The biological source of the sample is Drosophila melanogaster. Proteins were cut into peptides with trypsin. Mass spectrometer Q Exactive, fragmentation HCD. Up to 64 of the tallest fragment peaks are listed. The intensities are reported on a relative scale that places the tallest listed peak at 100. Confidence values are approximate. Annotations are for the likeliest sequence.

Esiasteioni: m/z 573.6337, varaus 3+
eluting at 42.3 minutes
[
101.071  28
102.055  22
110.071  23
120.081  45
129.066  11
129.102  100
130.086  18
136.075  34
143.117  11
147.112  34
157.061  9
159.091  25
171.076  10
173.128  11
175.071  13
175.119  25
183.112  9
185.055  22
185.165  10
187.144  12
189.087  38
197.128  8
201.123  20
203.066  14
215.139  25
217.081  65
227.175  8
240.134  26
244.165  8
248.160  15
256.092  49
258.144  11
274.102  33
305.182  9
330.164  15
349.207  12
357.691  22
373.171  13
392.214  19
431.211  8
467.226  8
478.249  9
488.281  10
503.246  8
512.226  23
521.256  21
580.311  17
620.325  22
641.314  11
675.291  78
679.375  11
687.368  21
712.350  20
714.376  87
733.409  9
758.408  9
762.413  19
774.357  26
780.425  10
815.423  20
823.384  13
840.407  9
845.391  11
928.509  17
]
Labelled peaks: 101.071 [Q immonium] | 102.055 [E immonium] | 110.071 [H immonium] | 129.102 [y1-H2O] | 130.086 [y1-NH3] | 136.075 [Y immonium] | 147.112 [y1] | 173.128 [a2] | 183.112 [b2-H2O] | 201.123 [b2] | 248.160 [y2] | 330.164 [b3] | 349.207 [y3] | 467.226 [b4] | 478.249 [y4] | 580.311 [b5] | 641.314 [y5] | 679.375 [b6] | 712.350 [y6] | 762.413 [b7-H2O] | 780.425 [b7] | 823.384 [y7-NH3] | 840.407 [y7]
Assignment: VTEHLVTVQAYETTK [90%]
Mods: none
Theoretical neutral mass: 1717.8887 Da
Cleavages seen: 13 of 14
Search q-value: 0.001
Protein: LD23155p (Rbpn-5, Q9W2M0)